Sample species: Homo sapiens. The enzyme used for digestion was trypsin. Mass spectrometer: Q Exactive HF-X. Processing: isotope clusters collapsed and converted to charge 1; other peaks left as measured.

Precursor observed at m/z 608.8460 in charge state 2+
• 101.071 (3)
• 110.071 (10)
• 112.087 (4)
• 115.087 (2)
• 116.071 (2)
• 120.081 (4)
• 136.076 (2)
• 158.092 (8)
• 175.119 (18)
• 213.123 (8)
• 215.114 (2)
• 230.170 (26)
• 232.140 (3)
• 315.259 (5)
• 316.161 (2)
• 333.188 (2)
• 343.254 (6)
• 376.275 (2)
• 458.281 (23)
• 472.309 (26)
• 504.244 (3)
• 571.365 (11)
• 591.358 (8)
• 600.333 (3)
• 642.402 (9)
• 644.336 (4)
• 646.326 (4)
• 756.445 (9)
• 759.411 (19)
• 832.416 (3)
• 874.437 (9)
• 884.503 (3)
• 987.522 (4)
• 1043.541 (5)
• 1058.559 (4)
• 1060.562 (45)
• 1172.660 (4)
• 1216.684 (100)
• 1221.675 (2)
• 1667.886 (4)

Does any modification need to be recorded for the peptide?
Yes. Present: a TMT 6/10/11-plex tag on the N-terminus.

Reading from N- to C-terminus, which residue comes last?
R = arginine.

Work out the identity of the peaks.
175.119 [y1], 232.140 [y2], 333.188 [y3], 646.326 [y6], 759.411 [y7], 874.437 [y8], 343.254 [b1], 458.281 [b2], 571.365 [b3], 642.402 [b4], 756.445 [b5], 884.503 [b6], 158.092 [y1-NH3], 215.114 [y2-NH3], 316.161 [y3-NH3], 315.259 [a1], 600.333 [parent-NH3++], 1216.684 [parent], 101.071 [imm Q], 112.087 [imm R-NH3], 230.170 [cleaved tag]

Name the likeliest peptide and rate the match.
(tmt)-LDIANQTGR [99%]

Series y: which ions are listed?
y1, y2, y3, y6, y7 and y8.